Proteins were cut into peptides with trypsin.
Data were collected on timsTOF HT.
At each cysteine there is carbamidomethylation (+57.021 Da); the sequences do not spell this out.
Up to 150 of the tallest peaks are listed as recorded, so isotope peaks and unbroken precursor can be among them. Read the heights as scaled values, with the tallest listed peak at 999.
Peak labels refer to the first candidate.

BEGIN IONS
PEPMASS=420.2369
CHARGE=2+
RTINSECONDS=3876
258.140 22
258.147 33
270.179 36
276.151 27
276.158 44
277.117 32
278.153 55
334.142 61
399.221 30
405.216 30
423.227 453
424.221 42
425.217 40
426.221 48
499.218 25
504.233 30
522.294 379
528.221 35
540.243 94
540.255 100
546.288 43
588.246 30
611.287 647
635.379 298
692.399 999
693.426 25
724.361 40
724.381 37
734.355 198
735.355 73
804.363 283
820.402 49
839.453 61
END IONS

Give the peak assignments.
258.147 y2-H2O
276.158 y2
277.117 int(FE)
405.216 y3-H2O
423.227 y3
522.294 y4
635.379 y5
692.399 y6

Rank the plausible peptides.
FGLVFEK (high)

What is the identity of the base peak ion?
The peak at m/z 692.399 is assigned to y6, which represents the last 6 residues (GLVFEK), charge 1+.